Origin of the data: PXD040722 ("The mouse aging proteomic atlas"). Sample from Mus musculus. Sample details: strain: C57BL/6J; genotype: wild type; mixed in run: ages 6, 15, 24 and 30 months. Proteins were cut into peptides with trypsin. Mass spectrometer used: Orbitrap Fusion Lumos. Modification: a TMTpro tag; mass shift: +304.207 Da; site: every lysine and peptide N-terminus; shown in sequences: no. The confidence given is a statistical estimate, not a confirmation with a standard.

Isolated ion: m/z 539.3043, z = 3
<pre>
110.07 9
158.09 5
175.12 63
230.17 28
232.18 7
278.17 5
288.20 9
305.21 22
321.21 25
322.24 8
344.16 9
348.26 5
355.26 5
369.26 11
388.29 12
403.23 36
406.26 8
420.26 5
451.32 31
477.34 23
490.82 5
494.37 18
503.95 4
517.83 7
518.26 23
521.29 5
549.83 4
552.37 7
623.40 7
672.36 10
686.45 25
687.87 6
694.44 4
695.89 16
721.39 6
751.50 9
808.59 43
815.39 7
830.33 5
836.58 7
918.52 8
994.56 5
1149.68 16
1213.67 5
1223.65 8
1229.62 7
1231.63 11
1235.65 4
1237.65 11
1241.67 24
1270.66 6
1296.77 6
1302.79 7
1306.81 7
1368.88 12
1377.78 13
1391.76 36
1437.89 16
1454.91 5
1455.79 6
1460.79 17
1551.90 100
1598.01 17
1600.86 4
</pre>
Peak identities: 175.12 = y1 | 808.59 = a2 | 403.23 = y3 | 518.26 = y4 | 305.21 = tag ion | 1149.68 = b5-CH4SO | 1377.78 = b7-CH4SO | 369.26 = b1 2+ | 815.39 = y7-CH4SO | 836.58 = b2 | 721.39 = b7 2+ | 158.09 = y1-NH3 | 1213.67 = b5 | 549.83 = b4 2+
Putative peptide: KVM[Oxidation]DDLDR, 98%
Chemical formula: C56[13C]14H120N14[15N]4O22S
Matched intensity: 29%
Backbone bonds with an ion: 5 of 7
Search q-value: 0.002
Protein match: Alanine--tRNA ligase, cytoplasmic (Aars1, Q8BGQ7)
Precursor neutral mass: 1614.891 Da
Residues the ladder does not order: M3-D4, L6-D7